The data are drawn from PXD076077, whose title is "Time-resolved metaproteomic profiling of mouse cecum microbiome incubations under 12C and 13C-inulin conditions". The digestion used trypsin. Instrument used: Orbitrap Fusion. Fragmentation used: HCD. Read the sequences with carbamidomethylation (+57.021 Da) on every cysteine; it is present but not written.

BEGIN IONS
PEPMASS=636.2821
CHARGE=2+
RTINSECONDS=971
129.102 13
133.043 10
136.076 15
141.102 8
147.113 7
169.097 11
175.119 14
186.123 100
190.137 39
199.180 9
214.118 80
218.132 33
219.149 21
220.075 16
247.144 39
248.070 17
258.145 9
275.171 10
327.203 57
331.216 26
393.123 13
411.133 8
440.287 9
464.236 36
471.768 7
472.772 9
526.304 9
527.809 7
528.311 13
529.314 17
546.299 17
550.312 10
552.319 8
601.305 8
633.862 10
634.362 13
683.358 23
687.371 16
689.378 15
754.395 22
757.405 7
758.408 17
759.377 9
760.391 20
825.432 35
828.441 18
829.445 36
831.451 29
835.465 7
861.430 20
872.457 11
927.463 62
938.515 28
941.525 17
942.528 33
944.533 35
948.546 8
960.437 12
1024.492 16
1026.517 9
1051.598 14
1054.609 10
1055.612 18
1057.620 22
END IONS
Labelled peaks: 147.113 is y1 +K, 275.171 is y2 +Q, 861.430 is y8, 1024.492 is y9 +Y, 248.070 is b2 +CS, 411.133 is b3 +Y, 129.102 is y1-H2O, 258.145 is y2-NH3, 393.123 is b3-H2O, 133.043 is a1, 220.075 is a2, 136.076 is Imm-Y
Suggested sequence: CSYTGEALDQK
Certainty: 0.80
Precursor neutral mass: 1270.550 Da